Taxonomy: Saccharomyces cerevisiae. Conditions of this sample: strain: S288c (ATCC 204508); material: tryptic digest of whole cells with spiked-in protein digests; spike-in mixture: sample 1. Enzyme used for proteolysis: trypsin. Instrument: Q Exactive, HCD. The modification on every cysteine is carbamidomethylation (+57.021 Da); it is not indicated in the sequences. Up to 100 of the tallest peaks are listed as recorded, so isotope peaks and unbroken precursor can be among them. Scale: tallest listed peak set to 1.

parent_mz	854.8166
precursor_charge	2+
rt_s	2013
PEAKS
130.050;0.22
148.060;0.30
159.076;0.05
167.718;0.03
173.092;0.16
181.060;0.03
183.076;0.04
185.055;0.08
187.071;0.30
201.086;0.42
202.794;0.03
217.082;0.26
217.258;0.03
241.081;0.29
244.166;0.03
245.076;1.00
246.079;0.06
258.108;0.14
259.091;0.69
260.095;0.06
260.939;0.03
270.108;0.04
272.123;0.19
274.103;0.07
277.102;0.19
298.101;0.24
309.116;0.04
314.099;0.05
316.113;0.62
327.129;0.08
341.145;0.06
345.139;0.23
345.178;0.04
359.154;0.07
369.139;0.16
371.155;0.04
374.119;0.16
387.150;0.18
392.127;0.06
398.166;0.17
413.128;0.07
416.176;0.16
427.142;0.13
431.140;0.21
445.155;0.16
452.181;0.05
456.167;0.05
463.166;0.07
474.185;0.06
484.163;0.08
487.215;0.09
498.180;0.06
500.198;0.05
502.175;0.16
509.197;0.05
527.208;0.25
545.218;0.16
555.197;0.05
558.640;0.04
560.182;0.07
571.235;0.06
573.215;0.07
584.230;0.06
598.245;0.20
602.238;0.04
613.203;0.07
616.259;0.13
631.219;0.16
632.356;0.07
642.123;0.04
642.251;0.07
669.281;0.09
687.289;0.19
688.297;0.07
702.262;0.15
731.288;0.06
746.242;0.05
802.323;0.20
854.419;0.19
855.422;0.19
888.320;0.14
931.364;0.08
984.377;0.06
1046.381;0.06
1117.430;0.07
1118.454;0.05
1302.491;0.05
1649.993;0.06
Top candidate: AEASGEAADEADEADEE (99%)
PTMs: none
Chemical formula: C65H97N17O37
Explained intensity: 69%
From protein: Small ribosomal subunit protein uS4A (RPS9A, O13516)
Protein positions: 181-197
Taxon: Saccharomyces cerevisiae
Residues whose order the peaks leave open: A1-E2, A11-D12
Fragment matches:
| m/z | ion |
|---|---|
| 148.060 | y1 |
| 277.102 | y2 |
| 392.127 | y3 |
| 463.166 | y4 |
| 201.086 | b2 |
| 272.123 | b3 |
| 359.154 | b4 |
| 416.176 | b5 |
| 545.218 | b6 |
| 616.259 | b7 |
| 687.289 | b8 |
| 802.323 | b9 |
| 931.364 | b10 |
| 1117.430 | b12 |
| 130.050 | y1-H2O |
| 259.091 | y2-H2O |
| 374.119 | y3-H2O |
| 445.155 | y4-H2O |
| 183.076 | b2-H2O |
| 341.145 | b4-H2O |
| 398.166 | b5-H2O |
| 527.208 | b6-H2O |
| 598.245 | b7-H2O |
| 669.281 | b8-H2O |
| 984.377 | b11-H2O |
| 173.092 | a2 |
| 159.076 | int. AS |
| 187.071 | int. GE |
| 217.082 | int. DE-CO |
| 245.076 | int. DE |
| 258.108 | int. GEA |
| 274.103 | int. SGE |
| 298.101 | int. ADE-H2O |
| 316.113 | int. ADE |
| 345.139 | int. EASG |
| 387.150 | int. EAAD |
| 431.140 | int. DEAD |
| 246.079 | int. DE isotope |
| 260.095 | y2-H2O isotope |
| 688.297 | b8 isotope |